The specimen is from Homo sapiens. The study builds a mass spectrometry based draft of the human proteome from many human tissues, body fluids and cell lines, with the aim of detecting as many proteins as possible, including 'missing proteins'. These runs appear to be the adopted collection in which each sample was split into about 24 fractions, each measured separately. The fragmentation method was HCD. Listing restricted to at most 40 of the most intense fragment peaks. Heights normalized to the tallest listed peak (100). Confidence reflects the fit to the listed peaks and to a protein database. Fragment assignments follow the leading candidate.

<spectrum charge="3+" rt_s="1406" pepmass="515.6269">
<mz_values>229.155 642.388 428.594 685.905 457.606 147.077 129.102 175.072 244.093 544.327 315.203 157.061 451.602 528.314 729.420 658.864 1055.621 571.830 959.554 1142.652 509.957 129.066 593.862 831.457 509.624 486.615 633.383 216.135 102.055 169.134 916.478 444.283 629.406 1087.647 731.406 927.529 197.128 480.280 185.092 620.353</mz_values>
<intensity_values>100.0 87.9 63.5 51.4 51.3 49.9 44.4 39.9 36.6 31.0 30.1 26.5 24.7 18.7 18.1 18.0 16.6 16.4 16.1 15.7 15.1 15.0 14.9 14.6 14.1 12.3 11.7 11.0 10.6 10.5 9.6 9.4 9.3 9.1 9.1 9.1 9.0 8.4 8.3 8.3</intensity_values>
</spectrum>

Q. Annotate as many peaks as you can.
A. [(229.16, "y2 +PL"), (444.28, "y4 +SK"), (315.20, "y6++ +GK"), (831.46, "y8 +SD"), (959.55, "y9 +K"), (480.28, "y9++"), (1087.65, "y10 +K"), (544.33, "y10++"), (593.86, "y11++ +V"), (642.39, "y12++ +P"), (428.59, "y12+++"), (685.91, "y13++ +S"), (457.61, "y13+++"), (729.42, "y14++ +S"), (486.62, "y14+++"), (175.07, "b2 +SS"), (916.48, "b9"), (658.86, "b13++"), (633.38, "y12-H2O++"), (157.06, "b2-H2O"), (244.09, "b3-H2O"), (147.08, "a2"), (509.62, "precursor-H2O+++"), (169.13, "internal PV-CO"), (185.09, "internal SP"), (197.13, "internal PV"), (216.14, "internal KS"), (509.96, "precursor-H2O+++ 13C")]

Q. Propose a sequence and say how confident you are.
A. SSSPVKKSDGKSKPL
Reliability: almost certain